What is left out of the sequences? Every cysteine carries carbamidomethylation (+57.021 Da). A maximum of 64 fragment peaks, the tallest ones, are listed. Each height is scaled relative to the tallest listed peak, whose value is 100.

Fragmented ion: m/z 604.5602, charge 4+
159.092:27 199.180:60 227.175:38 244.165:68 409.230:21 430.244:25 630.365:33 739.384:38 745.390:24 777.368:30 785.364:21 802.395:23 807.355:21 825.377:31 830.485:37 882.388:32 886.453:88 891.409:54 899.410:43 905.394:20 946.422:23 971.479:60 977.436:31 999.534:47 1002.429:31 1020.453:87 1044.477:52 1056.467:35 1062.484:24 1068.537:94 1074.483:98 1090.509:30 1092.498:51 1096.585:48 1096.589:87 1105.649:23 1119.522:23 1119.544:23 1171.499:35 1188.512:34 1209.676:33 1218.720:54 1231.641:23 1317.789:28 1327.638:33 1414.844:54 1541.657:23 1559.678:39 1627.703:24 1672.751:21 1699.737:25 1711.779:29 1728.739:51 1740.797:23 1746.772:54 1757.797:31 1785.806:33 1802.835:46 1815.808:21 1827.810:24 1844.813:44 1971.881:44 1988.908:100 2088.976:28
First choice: ENFRPNFDVSIPLFSKDHPR, fairly high
Mods: none
Elemental formula: C110H163N31O31
Monoisotopic mass: 2414.2131 Da
Error: -0.6 ppm
Protein: Exostosin-1 (EXT1, Q16394)
Residues: 224-243
Observed mass: 2414.212 Da
Cleavage: one end was not made by the enzyme
Residues whose order the peaks leave open: E1-D8, S15-D17, H18-R20
Identified fragments: 409.230 [y3] | 739.384 [y6] | 886.453 [y7] | 999.534 [y8] | 1020.453 [b8] | 1096.589 [y9] | 1119.522 [b9] | 1209.676 [y10]

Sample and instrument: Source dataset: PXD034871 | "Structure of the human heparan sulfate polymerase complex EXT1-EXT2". The sample comes from Homo sapiens. Conditions of this sample: strain: FreeStyle 293-F; material: purified recombinant protein complex (EXT1-EXT2); genotype: co-expression of N-terminally truncated EXT1 and EXT2 (His-tagged, secreted); extract: in-gel trypsin digest. Digestion was done with trypsin. Instrument for these spectra: Q Exactive.